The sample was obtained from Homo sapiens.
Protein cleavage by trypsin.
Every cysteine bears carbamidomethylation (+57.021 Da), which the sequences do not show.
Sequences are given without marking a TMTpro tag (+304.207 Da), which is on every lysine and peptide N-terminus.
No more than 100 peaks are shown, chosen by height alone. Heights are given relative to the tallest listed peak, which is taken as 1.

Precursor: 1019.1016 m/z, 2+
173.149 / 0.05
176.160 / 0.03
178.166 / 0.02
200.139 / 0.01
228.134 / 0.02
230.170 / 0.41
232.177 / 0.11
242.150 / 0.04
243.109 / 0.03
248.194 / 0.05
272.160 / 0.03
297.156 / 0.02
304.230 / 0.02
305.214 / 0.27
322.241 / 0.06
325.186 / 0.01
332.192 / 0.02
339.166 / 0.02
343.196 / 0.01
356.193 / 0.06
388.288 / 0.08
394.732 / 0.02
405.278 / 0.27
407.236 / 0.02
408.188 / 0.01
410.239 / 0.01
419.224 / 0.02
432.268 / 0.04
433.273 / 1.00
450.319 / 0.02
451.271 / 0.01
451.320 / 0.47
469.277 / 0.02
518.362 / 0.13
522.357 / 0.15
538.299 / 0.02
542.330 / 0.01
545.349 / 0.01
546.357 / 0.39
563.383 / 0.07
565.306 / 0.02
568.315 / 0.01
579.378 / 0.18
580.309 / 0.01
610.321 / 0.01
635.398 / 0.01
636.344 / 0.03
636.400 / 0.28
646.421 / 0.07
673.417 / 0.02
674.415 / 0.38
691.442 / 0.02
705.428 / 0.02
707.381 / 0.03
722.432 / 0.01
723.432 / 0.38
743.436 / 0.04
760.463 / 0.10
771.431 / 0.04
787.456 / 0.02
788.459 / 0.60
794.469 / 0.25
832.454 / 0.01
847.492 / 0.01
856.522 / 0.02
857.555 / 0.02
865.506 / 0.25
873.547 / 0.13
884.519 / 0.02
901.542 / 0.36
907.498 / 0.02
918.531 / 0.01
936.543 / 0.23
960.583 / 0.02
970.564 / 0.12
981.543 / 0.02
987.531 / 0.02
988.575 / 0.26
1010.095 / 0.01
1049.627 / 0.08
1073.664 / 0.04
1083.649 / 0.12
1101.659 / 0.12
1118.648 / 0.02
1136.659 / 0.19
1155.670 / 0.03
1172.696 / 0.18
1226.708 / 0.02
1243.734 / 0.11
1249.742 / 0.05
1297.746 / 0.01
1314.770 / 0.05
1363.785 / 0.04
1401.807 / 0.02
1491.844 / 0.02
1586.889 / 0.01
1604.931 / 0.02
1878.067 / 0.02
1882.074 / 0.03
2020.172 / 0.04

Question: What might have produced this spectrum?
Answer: QLQNISLAAASGGAK, probability 0.99

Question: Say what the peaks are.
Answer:
200.139: internal-NI-CO
228.134: internal-NI
242.150: internal-LQ
243.109: internal-QN
272.160: internal-SLA
305.214: cleaved tag
343.196: internal-SLAA
356.193: internal-LQN
405.278: a1+
433.273: b1+
451.320: y1+
469.277: internal-LQNI
518.362: a2+
522.357: y2+
546.357: b2+
579.378: y3+
636.400: y4+
646.421: a3+
674.415: b3+
705.428: y5-H2O+
723.432: y5+
760.463: a4+
771.431: b4-NH3+
788.459: b4+
794.469: y6+
847.492: y7-H2O+
865.506: y7+
873.547: a5+
884.519: b5-NH3+
901.542: b5+
918.531: y8-H2O+
936.543: y8+
960.583: a6+
970.564: b6-H2O+
988.575: b6+
1010.095: parent-H2O++
1049.627: y9+
1073.664: a7+
1083.649: b7-H2O+
1101.659: b7+
1118.648: y10-H2O+
1136.659: y10+
1155.670: b8-NH3+
1172.696: b8+
1226.708: b9-NH3+
1243.734: b9+
1249.742: y11+
1297.746: b10-NH3+
1314.770: b10+
1363.785: y12+
1401.807: b11+
1491.844: y13+
1586.889: b14+
1604.931: y14+

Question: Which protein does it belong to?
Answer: Cytoplasmic dynein 1 heavy chain 1 (DYNC1H1, Q14204), residues 4488 to 4502.

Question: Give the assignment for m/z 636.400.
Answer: The ion y4+ gives the peak at m/z 636.400; it corresponds to the last 4 residues (GGAK), charge 1+.

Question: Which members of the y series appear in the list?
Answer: y1, y2, y3, y4, y5, y6, y7, y8, y9, y10, y11, y12, y13 and y14.